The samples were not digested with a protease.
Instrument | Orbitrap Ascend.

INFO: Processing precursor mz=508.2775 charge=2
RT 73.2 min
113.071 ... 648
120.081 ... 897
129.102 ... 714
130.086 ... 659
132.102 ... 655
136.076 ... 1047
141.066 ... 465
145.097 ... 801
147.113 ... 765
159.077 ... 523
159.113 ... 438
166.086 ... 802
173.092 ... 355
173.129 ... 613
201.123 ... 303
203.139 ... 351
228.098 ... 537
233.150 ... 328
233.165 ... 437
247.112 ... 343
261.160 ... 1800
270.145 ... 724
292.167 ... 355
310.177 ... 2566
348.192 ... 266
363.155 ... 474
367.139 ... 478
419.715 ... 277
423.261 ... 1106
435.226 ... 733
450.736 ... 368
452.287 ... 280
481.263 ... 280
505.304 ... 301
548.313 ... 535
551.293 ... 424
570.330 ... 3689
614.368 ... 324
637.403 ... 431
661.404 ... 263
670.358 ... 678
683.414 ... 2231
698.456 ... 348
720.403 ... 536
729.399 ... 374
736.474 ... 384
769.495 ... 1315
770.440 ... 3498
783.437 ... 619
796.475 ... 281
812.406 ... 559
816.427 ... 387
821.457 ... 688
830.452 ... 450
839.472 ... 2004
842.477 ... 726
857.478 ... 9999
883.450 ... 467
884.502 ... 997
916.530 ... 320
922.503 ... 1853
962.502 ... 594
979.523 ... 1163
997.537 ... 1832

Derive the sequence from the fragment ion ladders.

The 2+ precursor ion, m/z 508.2775, has neutral mass 1014.540 Da.

Take water plus a proton (19.018) as the start and read the y series from the C-terminus:
y1 147.113: +128.095 = K
y2 310.177: +163.064 = Y
y3 423.261: +113.084 = L/I
y4 570.330: +147.069 = F
y5 683.414: +113.084 = L/I
y6 770.440: +87.026 = S
y7 857.478: +87.038 = S
MH+ - last y ion: 158.07 = tentatively A + S, or G + T, order unknown

Combined: (158.07 Da)SSLFLYK. These steps give only the mass of each gap. Each L may be isoleucine.

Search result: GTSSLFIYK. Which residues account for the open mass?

- GT: calculated 158.069, observed 158.07
Total: 1014.539 Da calculated, 1014.540 Da from the precursor.

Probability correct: 99%
Fragment matches: y1 = 147.113, y2 = 310.177, y3 = 423.261, y4 = 570.330, y5 = 683.414, y6 = 770.440, y7 = 857.478, b2 = 159.077, y1-H2O = 129.102, y1-NH3 = 130.086, y2-H2O = 292.167, y7-H2O = 839.472, b2-H2O = 141.066, b3-H2O = 228.098, int(SL-CO) = 173.129, int(SL) = 201.123, int(LF-CO) = 233.165, int(LF) = 261.160, int(SLF) = 348.192, int(SSLF) = 435.226, imm(F) = 120.081, imm(Y) = 136.076